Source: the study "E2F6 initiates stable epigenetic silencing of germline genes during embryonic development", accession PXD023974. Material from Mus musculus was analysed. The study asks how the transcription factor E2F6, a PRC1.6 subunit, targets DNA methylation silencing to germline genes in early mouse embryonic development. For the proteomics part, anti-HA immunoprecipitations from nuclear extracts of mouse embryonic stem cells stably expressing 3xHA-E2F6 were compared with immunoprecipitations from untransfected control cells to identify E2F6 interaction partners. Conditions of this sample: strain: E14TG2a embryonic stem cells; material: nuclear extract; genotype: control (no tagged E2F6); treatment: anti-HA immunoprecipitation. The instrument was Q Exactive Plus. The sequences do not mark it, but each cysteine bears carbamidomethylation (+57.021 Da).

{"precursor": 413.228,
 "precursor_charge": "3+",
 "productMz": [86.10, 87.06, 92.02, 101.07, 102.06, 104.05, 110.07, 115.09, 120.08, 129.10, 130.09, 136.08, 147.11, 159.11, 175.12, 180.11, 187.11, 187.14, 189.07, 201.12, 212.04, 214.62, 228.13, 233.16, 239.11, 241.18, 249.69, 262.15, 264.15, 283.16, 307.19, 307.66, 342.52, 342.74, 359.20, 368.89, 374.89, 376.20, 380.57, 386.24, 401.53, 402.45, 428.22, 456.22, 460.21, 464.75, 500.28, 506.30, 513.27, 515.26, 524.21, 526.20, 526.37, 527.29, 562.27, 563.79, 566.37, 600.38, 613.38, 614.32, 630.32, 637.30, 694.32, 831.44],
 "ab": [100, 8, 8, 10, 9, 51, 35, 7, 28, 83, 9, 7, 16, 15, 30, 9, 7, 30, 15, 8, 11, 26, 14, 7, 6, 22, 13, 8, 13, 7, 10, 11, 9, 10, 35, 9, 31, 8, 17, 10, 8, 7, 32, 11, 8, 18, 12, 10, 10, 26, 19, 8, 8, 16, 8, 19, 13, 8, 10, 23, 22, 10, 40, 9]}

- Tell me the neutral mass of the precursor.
  1236.662 Da, which is the difference m/z − 1.00728 multiplied by 3.

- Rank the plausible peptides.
  KKLGVSVS(ph)PSR (prob. 99%)

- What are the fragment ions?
  86.10 Imm-L/I, 129.10 b2 2+, 159.11 int VS-CO, 175.12 y1, 180.11 y3 2+, 187.11 int VS, 214.62 y4-H3PO4 2+, 262.15 y2, 264.15 y5-H3PO4 2+, 307.66 y6-H3PO4 2+, 359.20 y3, 380.57 prec-H3PO4 3+, 428.22 y4-H3PO4, 506.30 y10-H3PO4 2+, 526.20 y4, 526.37 b5, 527.29 y5-H3PO4, 614.32 y6-H3PO4

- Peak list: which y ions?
  y1, y2, y3 and y4.

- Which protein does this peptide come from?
  Zinc finger CCCH domain-containing protein 18 (Zc3h18, Q0P678), residues 523 to 533.

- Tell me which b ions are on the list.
  b2 and b5.

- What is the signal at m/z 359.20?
  Ion y3 is the peak at m/z 359.20: the last 3 residues (PSR), charge 1+.